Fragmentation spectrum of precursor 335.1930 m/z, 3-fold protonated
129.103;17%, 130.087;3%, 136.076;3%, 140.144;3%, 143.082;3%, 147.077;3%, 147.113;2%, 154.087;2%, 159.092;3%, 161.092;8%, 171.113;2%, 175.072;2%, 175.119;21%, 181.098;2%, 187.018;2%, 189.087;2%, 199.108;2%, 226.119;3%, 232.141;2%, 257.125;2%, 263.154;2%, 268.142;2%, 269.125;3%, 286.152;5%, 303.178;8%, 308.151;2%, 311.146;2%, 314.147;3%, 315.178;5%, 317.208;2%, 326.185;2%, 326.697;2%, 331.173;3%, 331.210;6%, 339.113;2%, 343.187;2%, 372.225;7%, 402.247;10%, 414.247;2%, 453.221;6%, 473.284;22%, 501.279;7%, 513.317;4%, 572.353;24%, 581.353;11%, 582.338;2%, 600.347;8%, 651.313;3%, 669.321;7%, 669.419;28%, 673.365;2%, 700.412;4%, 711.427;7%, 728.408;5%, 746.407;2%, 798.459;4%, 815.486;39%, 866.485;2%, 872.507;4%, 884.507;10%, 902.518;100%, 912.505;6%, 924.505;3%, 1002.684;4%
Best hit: TSSRVAVQR 99%
Monoisotopic mass: 1002.5570 Da | Precursor mass error: +0.1 ppm | Explained intensity: 58% | From protein: Tensin-3 (TNS3, Q68CZ2) | Position in protein: 637-645
Peak annotations:
129.103;17% (none), 130.087;3% (none), 136.076;3% (none), 140.144;3% (none), 143.082;3% (none), 147.077;3% (internal SS-CO), 147.113;2% (none), 154.087;2% (none), 159.092;3% (none), 161.092;8% (a2), 171.113;2% (internal VA), 175.072;2% (internal SS), 175.119;21% (y1), 181.098;2% (none), 187.018;2% (none), 189.087;2% (b2), 199.108;2% (none), 226.119;3% (none), 232.141;2% (none), 257.125;2% (none), 263.154;2% (none), 268.142;2% (none), 269.125;3% (none), 286.152;5% (y2-NH3), 303.178;8% (y2), 308.151;2% (none), 311.146;2% (none), 314.147;3% (none), 315.178;5% (none), 317.208;2% (none), 326.185;2% (none), 326.697;2% (none), 331.173;3% (internal SSR), 331.210;6% (none), 339.113;2% (none), 343.187;2% (none), 372.225;7% (none), 402.247;10% (y3), 414.247;2% (internal SRVA), 453.221;6% (none), 473.284;22% (y4), 501.279;7% (none), 513.317;4% (none), 572.353;24% (y5), 581.353;11% (none), 582.338;2% (none), 600.347;8% (none), 651.313;3% (none), 669.321;7% (none), 669.419;28% (none), 673.365;2% (none), 700.412;4% (none), 711.427;7% (y6-NH3), 728.408;5% (none), 746.407;2% (none), 798.459;4% (y7-NH3), 815.486;39% (y7), 866.485;2% (none), 872.507;4% (none), 884.507;10% (y8-H2O), 902.518;100% (y8), 912.505;6% (none), 924.505;3% (none), 1002.684;4% (none)

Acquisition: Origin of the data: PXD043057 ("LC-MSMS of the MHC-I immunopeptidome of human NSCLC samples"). The origin of the sample is Homo sapiens. The sample: material: lung tumor tissue; clinical group: non-small cell lung carcinoma; extract: MHC class I immunoprecipitation (W6/32), eluted peptides. Enzyme field: none; sample not digested. Run on orbitrap.